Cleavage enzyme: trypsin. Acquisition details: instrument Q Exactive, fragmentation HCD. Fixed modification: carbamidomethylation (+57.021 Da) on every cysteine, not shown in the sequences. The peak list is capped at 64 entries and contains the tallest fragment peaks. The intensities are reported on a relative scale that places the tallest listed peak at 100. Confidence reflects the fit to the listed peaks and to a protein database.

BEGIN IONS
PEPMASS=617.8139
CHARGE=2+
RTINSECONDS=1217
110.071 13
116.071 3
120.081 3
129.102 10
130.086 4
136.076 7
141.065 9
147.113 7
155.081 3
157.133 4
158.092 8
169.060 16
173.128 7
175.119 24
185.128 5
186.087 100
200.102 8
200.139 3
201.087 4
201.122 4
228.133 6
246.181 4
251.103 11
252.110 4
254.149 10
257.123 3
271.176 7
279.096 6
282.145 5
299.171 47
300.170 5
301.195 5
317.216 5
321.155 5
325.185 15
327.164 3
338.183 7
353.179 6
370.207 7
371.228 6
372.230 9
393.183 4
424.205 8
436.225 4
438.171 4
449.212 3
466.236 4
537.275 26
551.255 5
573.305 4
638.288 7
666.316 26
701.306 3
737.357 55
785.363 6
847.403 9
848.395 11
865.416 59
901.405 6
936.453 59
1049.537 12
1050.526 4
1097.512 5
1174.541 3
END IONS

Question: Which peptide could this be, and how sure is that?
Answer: ANLAQAEAQYR
Confidence: firm, 99%
Could also be: none found

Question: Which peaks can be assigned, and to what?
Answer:
175.119 y(1)+
338.183 y(2)+
466.236 y(3)+
537.275 y(4)+
666.316 y(5)+
737.357 y(6)+
865.416 y(7)+
936.453 y(8)+
1049.537 y(9)+
186.087 b(2)+
299.171 b(3)+
370.207 b(4)+
321.155 y(2)-NH3+
449.212 y(3)-NH3+
847.403 y(7)-H2O+
848.395 y(7)-NH3+
424.205 y(7)-H2O++
169.060 b(2)-NH3+
282.145 b(3)-NH3+
353.179 b(4)-NH3+
158.092 a(2)+
271.176 a(3)+
157.133 LA-CO internal
185.128 LA internal
200.102 AQ internal
200.139 NL-CO internal
201.087 AE internal
228.133 NL internal
136.076 imm. Y

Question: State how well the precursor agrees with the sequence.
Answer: The expected m/z is 617.8124, making the error +2.5 ppm.

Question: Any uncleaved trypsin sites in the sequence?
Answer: No site was missed.